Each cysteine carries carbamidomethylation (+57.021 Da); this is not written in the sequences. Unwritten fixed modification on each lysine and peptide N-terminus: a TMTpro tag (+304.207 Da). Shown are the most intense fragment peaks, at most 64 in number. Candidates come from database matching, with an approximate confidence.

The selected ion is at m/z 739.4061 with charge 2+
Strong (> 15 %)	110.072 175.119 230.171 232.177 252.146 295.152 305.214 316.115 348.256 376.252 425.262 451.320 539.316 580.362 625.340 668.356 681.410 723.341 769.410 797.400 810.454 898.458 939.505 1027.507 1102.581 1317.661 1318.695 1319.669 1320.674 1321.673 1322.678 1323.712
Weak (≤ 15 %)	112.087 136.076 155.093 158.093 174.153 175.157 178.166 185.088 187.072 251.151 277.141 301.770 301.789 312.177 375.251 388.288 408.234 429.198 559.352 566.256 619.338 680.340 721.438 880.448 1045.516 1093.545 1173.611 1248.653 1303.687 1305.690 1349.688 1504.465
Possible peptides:
1. AYEETEK - 0.99
Mods: only the fixed ones
Calculated monoisotopic mass: 1476.7957 Da
Mass error: +1.3 ppm
Intensity explained: 31%
Backbone bonds with an ion: 6 of 6
Observed mass: 1476.798 Da
Order not fixed by the main ion series: none
Explained peaks: 451.320: y1; 580.362: y2; 681.410: y3; 810.454: y4; 939.505: y5; 376.252: b1; 539.316: b2; 668.356: b3; 797.400: b4; 898.458: b5; 348.256: a1; 769.410: a4; 136.076: imm Y; 305.214: whole tag

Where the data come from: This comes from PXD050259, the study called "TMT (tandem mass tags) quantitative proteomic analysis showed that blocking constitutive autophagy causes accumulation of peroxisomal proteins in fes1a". The sample under study is from Arabidopsis thaliana. Digestion: trypsin. Fragment spectra were generated by HCD and measured on Q Exactive HF.